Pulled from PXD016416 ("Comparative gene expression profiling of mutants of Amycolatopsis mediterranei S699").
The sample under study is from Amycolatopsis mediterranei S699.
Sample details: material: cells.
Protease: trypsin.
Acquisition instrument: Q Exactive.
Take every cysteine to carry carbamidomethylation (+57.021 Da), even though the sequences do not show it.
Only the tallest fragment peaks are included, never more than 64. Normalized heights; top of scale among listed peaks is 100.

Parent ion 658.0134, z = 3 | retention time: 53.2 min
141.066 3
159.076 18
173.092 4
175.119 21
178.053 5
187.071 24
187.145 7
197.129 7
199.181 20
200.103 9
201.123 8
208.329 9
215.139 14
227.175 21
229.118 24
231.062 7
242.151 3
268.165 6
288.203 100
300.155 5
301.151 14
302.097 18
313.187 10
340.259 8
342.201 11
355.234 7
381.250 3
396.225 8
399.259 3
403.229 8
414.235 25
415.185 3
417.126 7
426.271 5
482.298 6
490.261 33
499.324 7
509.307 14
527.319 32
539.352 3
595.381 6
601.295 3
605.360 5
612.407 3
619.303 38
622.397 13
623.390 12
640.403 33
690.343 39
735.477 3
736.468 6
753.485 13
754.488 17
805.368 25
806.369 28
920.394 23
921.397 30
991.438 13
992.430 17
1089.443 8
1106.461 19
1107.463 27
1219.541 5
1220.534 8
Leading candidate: ITAQLLLLDADDAESDIR (confidence 0.99)
Modified residues: none; Error: +1.2 ppm; Matched intensity: 79%; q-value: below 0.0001; Protein match: ATP-dependent Clp protease proteolytic subunit (clpP, A0A9R0UC01); Species: Amycolatopsis mediterranei; Measured neutral mass: 1971.018 Da
Annotated peaks:
159.076: int. DA-CO
173.092: int. TA
175.119: y1+
187.071: int. DA
187.145: a2+
197.129: b2-H2O+
199.181: int. LL-CO
200.103: int. AQ
201.123: int. LD-CO
215.139: b2+
227.175: int. LL
229.118: int. LD
231.062: int. DD
242.151: int. QL
268.165: b3-H2O+
288.203: y2+
300.155: int. LDA
301.151: y5-H2O++
302.097: int. DAD
313.187: int. AQL
340.259: int. LLL
342.201: int. LLD
355.234: int. QLL
396.225: b4-H2O+
403.229: y3+
414.235: b4+
415.185: int. LDAD
417.126: int. DADD
426.271: int. AQLL
490.261: y4+
499.324: a5+
509.307: b5-H2O+
527.319: b5+
601.295: y5-H2O+
612.407: a6+
619.303: y5+
622.397: b6-H2O+
640.403: b6+
690.343: y6+
735.477: b7-H2O+
753.485: b7+
805.368: y7+
920.394: y8+
991.438: y9+
1106.461: y10+
1219.541: y11+